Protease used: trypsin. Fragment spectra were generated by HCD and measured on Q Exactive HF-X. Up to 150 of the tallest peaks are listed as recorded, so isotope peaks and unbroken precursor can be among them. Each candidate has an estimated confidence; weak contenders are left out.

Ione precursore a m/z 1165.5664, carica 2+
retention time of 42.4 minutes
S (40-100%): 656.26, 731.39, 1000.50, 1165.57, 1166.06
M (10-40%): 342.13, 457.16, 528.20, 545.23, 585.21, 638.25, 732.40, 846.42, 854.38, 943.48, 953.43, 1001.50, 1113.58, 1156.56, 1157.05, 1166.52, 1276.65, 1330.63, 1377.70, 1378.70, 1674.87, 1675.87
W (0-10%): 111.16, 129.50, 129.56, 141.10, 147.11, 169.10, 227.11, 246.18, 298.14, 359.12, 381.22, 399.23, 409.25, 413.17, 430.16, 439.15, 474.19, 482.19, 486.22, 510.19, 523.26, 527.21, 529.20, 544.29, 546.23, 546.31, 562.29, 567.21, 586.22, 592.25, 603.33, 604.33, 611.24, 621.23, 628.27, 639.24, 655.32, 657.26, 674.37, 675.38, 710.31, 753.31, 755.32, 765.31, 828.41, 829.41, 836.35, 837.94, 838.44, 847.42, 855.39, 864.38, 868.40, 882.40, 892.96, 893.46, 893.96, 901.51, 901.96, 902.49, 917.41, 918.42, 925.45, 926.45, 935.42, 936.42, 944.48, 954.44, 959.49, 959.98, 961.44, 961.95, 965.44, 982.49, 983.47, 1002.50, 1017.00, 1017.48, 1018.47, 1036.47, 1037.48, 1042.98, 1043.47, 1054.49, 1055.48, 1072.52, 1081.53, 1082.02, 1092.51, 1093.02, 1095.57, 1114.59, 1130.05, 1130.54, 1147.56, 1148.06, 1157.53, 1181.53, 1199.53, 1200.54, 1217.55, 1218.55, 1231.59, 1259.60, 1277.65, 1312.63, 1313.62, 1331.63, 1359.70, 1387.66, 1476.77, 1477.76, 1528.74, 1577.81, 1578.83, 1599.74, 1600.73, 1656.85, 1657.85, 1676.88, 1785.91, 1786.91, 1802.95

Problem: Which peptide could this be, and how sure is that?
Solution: APEDDQPTVTYIGPN(+0.98)GAGHYVK
Confidence in the match: 99%

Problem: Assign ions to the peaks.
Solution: a2 = 141.10, y1 = 147.11, b2 = 169.10, internal PE = 227.11, y2 = 246.18, b3 = 298.14, internal PED = 342.13, internal DDQ = 359.12, internal PTVT = 399.23, y3 = 409.25, b4 = 413.17, internal PEDD = 457.16, b5-H2O = 510.19, b5 = 528.20, b5 isotope = 529.20, y4 = 546.31, internal PTVTY = 562.29, y5 = 603.33, y5 isotope = 604.33, a6 = 628.27, b6-H2O = 638.25, b6-NH3 = 639.24, b6 = 656.26, b6 isotope = 657.26, y6 = 674.37, internal PTVTYI = 675.38, y7 = 731.39, y7 isotope = 732.40, b7 = 753.31, b8-H2O = 836.35, y16^2 = 837.94, y16^2 isotope = 838.44, y8 = 846.42, y8 isotope = 847.42, y17-H2O^2 = 892.96, y17-NH3^2 = 893.46, y17-NH3^2 isotope = 893.96, y17^2 = 901.96, b9-H2O = 935.42, b9-H2O isotope = 936.42, y9 = 943.48, y9 isotope = 944.48, b9 = 953.43, b9 isotope = 954.44, y18^2 = 959.49, y18^2 isotope = 959.98, b19^2 = 961.44, b19^2 isotope = 961.95, y10-NH3 = 983.47, y10 = 1000.50, y10 isotope = 1001.50, y10 2nd isotope = 1002.50, y19^2 = 1017.00, b10-H2O = 1036.47, b10-H2O isotope = 1037.48, b20^2 = 1042.98, b20^2 isotope = 1043.47, b10 = 1054.49, b10 isotope = 1055.48, y20-H2O^2 = 1072.52, y20^2 = 1081.53, y20^2 isotope = 1082.02, b21^2 = 1092.51, b21^2 isotope = 1093.02, y11 = 1113.58, y11 isotope = 1114.59, y21^2 = 1130.05, y21^2 isotope = 1130.54, p-H2O^2 = 1156.56, p^2 = 1165.57, b11-H2O = 1199.53, b11-H2O isotope = 1200.54, b11 = 1217.55, b11 isotope = 1218.55, y12 = 1276.65, y12 isotope = 1277.65, b12-H2O = 1312.63, b12-H2O isotope = 1313.62, b12 = 1330.63, b12 isotope = 1331.63, y13-H2O = 1359.70, y13 = 1377.70, y13 isotope = 1378.70, b13 = 1387.66, y14 = 1476.77, y15 = 1577.81, y15 isotope = 1578.83, b15 = 1599.74, y16-H2O = 1656.85, y16-H2O isotope = 1657.85, y16 = 1674.87, y16 isotope = 1675.87, y16 2nd isotope = 1676.88, y17-NH3 = 1785.91, y17-NH3 isotope = 1786.91

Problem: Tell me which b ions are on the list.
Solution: b2, b3, b4, b5, b6, b7, b9, b10, b11, b12, b13, b15, b19, b20 and b21.

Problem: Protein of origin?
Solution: 6-phosphogluconate dehydrogenase, decarboxylating (gndA, A0AB35FZZ9, Leuconostoc gelidum), residues 163 to 184 (not unique: other genes encoding it, 2).

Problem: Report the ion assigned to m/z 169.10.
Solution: At m/z 169.10 the ion is b2, which denotes the first 2 residues (AP), charge 1+.